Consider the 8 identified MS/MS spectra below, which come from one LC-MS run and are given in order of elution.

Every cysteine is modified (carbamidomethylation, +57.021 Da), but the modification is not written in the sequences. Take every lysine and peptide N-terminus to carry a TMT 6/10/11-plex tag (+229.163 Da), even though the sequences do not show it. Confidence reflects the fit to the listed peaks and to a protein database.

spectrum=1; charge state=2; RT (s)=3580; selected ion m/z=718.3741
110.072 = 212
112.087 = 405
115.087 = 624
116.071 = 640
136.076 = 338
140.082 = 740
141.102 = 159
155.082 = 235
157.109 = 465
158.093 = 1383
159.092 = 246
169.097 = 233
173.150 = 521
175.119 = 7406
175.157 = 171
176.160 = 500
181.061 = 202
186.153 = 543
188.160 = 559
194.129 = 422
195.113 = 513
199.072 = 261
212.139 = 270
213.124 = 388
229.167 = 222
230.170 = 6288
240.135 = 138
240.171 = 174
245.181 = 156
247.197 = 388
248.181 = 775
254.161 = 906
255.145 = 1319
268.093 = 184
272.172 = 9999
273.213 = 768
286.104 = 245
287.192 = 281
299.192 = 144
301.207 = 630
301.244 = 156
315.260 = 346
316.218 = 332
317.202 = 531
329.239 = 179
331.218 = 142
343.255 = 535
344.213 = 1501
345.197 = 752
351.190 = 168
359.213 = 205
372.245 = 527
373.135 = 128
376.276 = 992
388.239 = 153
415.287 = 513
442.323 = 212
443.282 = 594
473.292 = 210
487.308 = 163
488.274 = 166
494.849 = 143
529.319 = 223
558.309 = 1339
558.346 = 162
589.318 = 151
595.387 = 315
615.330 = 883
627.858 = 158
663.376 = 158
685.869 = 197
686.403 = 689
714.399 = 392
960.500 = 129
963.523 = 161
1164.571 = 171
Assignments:
mz,ion
175.119,y(1)
272.172,y(2)
344.213,b(1)
443.282,b(2)
558.309,b(3)
615.330,b(4)
714.399,b(5)
1164.571,b(9)
157.109,y(1)-H2O
158.093,y(1)-NH3
254.161,y(2)-H2O
255.145,y(2)-NH3
960.500,b(7)-H2O
316.218,a(1)
415.287,a(2)
686.403,a(5)
112.087,immonium R-NH3
136.076,immonium Y
230.170,whole tag
Assignment: NVDGVYTADPR
Conf.: 0.99
Alternative assignments: none in contention
Calculated monoisotopic mass: 1434.7306 Da | Cleavages seen: 7 of 10 | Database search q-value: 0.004

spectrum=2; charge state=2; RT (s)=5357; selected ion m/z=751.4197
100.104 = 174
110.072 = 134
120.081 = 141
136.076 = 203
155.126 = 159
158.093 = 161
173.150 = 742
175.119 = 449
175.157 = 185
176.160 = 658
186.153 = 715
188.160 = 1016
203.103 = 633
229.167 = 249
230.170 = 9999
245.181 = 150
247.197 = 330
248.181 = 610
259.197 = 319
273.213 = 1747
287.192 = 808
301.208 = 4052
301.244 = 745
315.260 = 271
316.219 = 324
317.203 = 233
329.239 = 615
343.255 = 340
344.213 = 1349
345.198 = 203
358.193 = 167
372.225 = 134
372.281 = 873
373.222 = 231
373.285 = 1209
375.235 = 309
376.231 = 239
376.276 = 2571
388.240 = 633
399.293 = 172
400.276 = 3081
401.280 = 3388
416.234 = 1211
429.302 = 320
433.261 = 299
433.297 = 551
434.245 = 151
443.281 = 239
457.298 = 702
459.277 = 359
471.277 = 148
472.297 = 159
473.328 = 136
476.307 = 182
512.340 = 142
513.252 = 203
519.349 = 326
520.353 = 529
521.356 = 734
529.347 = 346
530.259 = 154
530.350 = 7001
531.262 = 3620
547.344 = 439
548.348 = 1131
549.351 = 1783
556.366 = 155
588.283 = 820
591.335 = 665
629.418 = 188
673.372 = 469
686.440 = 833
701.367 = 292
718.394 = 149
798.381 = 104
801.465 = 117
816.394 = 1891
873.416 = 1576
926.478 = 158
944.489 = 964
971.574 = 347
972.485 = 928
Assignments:
mz,ion
376.276,y(1)
433.297,y(2)
530.350,y(3)
629.418,y(4)
686.440,y(5)
801.465,y(6)
971.574,y(8)
287.192,b(1)
416.234,b(2)
531.262,b(3)
588.283,b(4)
701.367,b(5)
816.394,b(6)
873.416,b(7)
972.485,b(8)
512.340,y(3)-H2O
513.252,b(3)-H2O
798.381,b(6)-H2O
259.197,a(1)
388.240,a(2)
673.372,a(5)
944.489,a(8)
230.170,whole tag
Assignment: GEDGLDGVPGK
Conf.: 0.99
Alternative assignments: none in contention
Calculated monoisotopic mass: 1500.8190 Da | Cleavages seen: 10 of 10 | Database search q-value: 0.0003

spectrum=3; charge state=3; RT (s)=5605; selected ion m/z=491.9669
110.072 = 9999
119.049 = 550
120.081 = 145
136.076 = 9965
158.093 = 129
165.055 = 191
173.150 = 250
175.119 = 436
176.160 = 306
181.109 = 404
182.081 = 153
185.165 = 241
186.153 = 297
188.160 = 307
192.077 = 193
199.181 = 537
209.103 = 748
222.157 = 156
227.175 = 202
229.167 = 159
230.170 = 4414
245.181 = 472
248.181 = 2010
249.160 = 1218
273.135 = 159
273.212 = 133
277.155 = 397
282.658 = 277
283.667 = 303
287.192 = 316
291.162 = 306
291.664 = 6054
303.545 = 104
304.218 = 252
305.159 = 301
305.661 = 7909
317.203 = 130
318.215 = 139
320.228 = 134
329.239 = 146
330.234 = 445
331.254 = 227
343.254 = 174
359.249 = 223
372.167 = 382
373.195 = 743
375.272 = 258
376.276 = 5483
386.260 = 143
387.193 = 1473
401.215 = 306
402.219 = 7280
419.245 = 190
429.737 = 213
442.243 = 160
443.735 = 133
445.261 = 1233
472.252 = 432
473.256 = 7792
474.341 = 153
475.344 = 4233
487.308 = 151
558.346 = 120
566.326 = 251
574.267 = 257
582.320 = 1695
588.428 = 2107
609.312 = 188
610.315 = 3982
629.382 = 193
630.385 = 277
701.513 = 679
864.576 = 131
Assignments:
mz,ion
376.276,y(1)
475.344,y(2)
588.428,y(3)
701.513,y(4)
864.576,y(5)
287.192,b(1)
402.219,b(2)
473.256,b(3)
610.315,b(4)
305.661,b(4)++
387.193,b(5)++
443.735,b(6)++
359.249,y(1)-NH3
445.261,a(3)
582.320,a(4)
181.109,int AH-CO
199.181,int LI-CO
209.103,int AH
227.175,int LI
249.160,int YL-CO
277.155,int YL
372.167,int AHY
110.072,immonium H
136.076,immonium Y
230.170,whole tag
Assignment: GDAHYLIVK
Conf.: 0.99
Alternative assignments: none in contention
Calculated monoisotopic mass: 1472.8757 Da | Cleavages seen: 8 of 8 | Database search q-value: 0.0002

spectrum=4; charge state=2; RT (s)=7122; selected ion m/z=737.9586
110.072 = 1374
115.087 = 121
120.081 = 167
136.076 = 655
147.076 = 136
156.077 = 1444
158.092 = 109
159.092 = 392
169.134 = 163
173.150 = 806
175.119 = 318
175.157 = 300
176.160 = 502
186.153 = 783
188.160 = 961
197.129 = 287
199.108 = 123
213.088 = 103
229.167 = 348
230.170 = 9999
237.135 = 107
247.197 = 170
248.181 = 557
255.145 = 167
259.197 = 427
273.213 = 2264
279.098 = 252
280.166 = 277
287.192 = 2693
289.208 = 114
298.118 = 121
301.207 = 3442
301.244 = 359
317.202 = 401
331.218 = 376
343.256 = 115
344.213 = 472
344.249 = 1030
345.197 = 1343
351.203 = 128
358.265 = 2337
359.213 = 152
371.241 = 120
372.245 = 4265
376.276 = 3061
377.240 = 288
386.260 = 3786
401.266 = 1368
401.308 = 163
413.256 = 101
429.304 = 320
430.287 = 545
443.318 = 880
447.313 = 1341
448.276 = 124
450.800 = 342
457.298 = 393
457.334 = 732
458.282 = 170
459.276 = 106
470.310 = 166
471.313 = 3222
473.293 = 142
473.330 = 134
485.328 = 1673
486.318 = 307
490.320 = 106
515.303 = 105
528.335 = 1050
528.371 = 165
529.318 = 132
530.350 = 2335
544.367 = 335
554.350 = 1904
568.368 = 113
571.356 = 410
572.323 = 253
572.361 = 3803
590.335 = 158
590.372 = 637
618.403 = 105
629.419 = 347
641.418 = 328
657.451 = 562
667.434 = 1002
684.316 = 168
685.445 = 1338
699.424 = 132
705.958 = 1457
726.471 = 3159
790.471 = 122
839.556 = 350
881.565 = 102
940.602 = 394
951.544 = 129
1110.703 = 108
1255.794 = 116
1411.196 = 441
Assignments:
mz,ion
376.276,y(1)
447.313,y(2)
790.471,y(5)
301.207,b(1)
372.245,b(2)
471.313,b(3)
572.361,b(4)
685.445,b(5)
881.565,b(7)
358.265,y(1)-H2O
429.304,y(2)-H2O
430.287,y(2)-NH3
530.350,y(3)-CH4SO
629.419,y(4)-CH4SO
726.471,y(5)-CH4SO
839.556,y(6)-CH4SO
940.602,y(7)-CH4SO
1110.703,y(9)-CH4SO
554.350,b(4)-H2O
667.434,b(5)-H2O
273.213,a(1)
344.249,a(2)
443.318,a(3)
544.367,a(4)
657.451,a(5)
705.958,prec-CH4SO++
230.170,whole tag
Assignment: AAVTIPVM[+15.9949]AK
Conf.: 0.99
Alternative assignments: none in contention
Calculated monoisotopic mass: 1473.8995 Da | Cleavages seen: 8 of 9 | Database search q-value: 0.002

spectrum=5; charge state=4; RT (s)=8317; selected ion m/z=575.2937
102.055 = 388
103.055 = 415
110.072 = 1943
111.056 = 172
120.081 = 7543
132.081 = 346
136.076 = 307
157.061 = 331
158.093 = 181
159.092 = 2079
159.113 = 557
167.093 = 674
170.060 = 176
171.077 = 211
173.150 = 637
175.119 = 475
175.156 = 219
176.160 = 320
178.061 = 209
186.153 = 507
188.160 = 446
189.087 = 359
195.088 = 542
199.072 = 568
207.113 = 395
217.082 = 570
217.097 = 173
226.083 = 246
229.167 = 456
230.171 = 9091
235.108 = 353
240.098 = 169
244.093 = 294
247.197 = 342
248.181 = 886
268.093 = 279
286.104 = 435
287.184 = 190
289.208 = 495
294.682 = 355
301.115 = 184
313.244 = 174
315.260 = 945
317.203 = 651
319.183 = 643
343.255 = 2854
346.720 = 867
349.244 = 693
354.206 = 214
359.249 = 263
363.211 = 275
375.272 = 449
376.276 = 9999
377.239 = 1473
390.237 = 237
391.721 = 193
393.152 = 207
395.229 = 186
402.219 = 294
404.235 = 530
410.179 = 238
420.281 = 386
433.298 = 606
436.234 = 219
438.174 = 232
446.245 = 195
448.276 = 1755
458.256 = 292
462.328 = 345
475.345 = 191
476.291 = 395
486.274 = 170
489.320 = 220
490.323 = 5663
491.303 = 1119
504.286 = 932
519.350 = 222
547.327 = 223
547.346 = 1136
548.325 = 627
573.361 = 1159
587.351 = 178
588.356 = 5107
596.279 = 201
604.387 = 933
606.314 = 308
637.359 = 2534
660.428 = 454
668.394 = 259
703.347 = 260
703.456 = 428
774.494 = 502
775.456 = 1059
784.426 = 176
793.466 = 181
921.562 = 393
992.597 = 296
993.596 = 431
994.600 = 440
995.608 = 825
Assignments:
mz,ion
376.276,y(1)
491.303,y(2)
588.356,y(3)
294.682,y(3)++
363.211,y(4)++
391.721,y(5)++
606.314,y(9)++
343.255,b(1)
490.323,b(2)
637.359,b(3)
784.426,b(4)
359.249,y(1)-NH3
354.206,y(4)-H2O++
573.361,b(3)-CH4SO
315.260,a(1)
462.328,a(2)
167.093,int GH-CO
189.087,int SE-CO
195.088,int GH
199.072,int SE-H2O
207.113,int FS-CO
217.082,int SE
217.097,int FS-H2O
226.083,int NE-H2O
235.108,int FS
244.093,int NE
301.115,int NEG
438.174,int NEGH
102.055,immonium E
110.072,immonium H
120.081,immonium F
230.171,whole tag
Assignment: IFM[+15.9949]FSSESVNEGHPDK
Conf.: 0.99
Alternative assignments: none in contention
Calculated monoisotopic mass: 2297.1404 Da | Cleavages seen: 10 of 15 | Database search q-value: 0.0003

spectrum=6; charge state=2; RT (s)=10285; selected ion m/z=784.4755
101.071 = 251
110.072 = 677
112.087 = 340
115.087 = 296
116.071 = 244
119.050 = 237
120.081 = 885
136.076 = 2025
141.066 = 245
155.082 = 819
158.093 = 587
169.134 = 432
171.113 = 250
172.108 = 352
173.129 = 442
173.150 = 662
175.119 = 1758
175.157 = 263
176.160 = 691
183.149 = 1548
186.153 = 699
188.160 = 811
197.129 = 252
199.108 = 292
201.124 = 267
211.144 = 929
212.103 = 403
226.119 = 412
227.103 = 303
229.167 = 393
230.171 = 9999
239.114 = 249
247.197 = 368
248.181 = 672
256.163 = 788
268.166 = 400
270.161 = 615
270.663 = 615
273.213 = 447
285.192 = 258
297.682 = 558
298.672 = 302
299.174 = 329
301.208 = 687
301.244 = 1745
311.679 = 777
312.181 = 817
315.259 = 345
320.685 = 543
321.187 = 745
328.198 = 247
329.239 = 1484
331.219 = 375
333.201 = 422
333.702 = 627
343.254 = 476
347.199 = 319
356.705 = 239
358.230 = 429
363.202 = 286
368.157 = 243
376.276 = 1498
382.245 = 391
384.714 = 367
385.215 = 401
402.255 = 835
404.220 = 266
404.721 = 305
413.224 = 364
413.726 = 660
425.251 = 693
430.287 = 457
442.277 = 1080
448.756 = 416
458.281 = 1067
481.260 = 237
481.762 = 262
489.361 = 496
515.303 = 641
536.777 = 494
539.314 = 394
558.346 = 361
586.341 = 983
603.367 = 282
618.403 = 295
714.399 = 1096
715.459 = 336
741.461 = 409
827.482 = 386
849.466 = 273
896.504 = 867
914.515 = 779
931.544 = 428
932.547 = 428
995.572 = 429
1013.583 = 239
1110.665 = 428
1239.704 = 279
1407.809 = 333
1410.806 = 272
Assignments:
mz,ion
175.119,y(1)
442.277,y(4)
741.461,y(7)
1110.665,y(11)
1239.704,y(12)
329.239,b(1)
458.281,b(2)
515.303,b(3)
586.341,b(4)
714.399,b(5)
827.482,b(6)
914.515,b(7)
1013.583,b(8)
158.093,y(1)-NH3
328.198,y(3)-NH3
425.251,y(4)-NH3
896.504,b(7)-H2O
995.572,b(8)-H2O
301.244,a(1)
430.287,a(2)
558.346,a(4)
268.166,int PLG
101.071,immonium Q
112.087,immonium R-NH3
230.171,whole tag
Assignment: VEGAQLSVLPLGR
Conf.: 0.99
Alternative assignments: none in contention
Calculated monoisotopic mass: 1566.9296 Da | Cleavages seen: 10 of 12 | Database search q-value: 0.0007

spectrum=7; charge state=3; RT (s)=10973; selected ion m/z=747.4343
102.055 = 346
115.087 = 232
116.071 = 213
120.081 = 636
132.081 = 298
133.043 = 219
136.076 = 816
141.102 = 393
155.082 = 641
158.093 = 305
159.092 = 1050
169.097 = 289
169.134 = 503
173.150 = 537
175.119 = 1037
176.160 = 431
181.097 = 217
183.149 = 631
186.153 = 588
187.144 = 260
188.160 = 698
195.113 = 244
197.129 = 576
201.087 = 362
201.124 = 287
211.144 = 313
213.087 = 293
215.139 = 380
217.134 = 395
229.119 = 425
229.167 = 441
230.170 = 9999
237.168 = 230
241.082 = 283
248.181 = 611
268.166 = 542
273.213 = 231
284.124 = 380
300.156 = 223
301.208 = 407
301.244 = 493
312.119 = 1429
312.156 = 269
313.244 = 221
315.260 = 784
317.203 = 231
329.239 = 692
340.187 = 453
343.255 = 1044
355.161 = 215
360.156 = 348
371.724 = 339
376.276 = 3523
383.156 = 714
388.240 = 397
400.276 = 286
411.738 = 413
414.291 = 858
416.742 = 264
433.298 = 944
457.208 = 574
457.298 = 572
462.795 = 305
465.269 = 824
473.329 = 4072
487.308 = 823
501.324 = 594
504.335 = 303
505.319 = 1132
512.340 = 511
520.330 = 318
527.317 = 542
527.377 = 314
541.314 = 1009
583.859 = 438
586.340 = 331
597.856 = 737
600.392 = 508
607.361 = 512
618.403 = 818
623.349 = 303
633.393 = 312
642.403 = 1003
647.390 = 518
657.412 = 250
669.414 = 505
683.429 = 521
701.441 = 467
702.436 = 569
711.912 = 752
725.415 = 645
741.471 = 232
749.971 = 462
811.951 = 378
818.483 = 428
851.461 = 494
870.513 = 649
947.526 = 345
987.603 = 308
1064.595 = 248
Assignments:
mz,ion
376.276,y(1)
505.319,y(2)
618.403,y(3)
818.483,y(5)
947.526,y(6)
329.239,b(1)
457.298,b(2)
586.340,b(3)
371.724,b(4)++
541.314,b(7)++
597.856,b(8)++
647.390,b(9)++
711.912,b(10)++
811.951,b(12)++
487.308,y(2)-H2O
600.392,y(3)-H2O
725.415,b(4)-NH3
411.738,b(5)-NH3++
1064.595,b(7)-NH3
301.244,a(1)
300.156,int VEA
340.187,int PIE
102.055,immonium E
230.170,whole tag
Assignment: VQERPIELVEAEIEK
Conf.: 0.99
Alternative assignments: none in contention
Calculated monoisotopic mass: 2239.2829 Da | Cleavages seen: 11 of 14 | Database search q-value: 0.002
Further peaks fit a co-eluting peptide: GLSLTLDCETPAPGKPGLLSSGK, charge 4, m/z 747.18; its peaks: b(2) 400.276, y(2) 433.298, y(3) 520.330, y(4) 607.361, b(5) 701.441, y(8) 987.603

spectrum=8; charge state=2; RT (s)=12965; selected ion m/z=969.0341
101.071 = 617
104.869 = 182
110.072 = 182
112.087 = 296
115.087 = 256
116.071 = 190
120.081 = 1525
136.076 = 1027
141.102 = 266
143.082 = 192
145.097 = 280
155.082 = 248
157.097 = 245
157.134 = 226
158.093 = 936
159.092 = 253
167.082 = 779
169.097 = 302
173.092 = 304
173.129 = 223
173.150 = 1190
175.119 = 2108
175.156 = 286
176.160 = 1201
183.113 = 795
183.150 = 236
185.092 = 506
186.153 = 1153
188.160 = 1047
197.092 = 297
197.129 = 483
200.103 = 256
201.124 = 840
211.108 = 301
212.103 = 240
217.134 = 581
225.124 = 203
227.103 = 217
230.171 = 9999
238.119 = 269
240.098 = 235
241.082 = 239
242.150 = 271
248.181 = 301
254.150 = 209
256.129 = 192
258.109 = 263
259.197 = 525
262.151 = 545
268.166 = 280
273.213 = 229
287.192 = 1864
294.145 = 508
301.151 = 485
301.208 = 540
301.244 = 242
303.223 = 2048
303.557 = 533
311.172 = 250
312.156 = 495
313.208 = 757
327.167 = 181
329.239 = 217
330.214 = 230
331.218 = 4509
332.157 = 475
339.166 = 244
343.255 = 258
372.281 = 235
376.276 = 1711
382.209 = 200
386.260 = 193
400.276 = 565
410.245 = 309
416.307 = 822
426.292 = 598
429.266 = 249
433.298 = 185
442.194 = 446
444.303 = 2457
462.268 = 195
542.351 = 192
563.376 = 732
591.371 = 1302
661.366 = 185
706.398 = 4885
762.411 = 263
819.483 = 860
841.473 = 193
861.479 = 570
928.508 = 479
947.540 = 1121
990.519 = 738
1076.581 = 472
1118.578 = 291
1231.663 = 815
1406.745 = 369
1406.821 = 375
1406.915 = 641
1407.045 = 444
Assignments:
mz,ion
175.119,y(1)
262.151,y(2)
462.268,y(4)
661.366,y(6)
762.411,y(7)
861.479,y(8)
990.519,y(9)
1118.578,y(10)
1231.663,y(11)
331.218,b(1)
444.303,b(2)
591.371,b(3)
706.398,b(4)
819.483,b(5)
947.540,b(6)
1076.581,b(7)
158.093,y(1)-NH3
332.157,y(3)-NH3
426.292,b(2)-H2O
303.223,a(1)
416.307,a(2)
563.376,a(3)
145.097,int TA-CO
155.082,int TA-H2O
173.092,int TA
173.129,int VT-CO
183.113,int VT-H2O
200.103,int AQ
201.124,int VT
240.098,int QE-H2O
242.150,int LQ
258.109,int QE
301.151,int TAQ
101.071,immonium Q
112.087,immonium R-NH3
120.081,immonium F
230.171,whole tag
Assignment: TLFDLQEVTAQISSR
Conf.: 0.99
Alternative assignments: none in contention
Calculated monoisotopic mass: 1936.0468 Da | Cleavages seen: 12 of 14 | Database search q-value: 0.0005

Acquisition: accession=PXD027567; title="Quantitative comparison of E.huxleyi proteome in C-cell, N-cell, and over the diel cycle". Source organism: Emiliania huxleyi. Cells sonicated in SDS buffer, FASP/on-filter tryptic digest, TMT labelling, C18 desalting; nanoLC (EASY-nLC 1000, C18, 4 h gradient) on Q Exactive HF. The digestion used trypsin. Tandem mass spectra were obtained on Q Exactive HF by means of HCD fragmentation.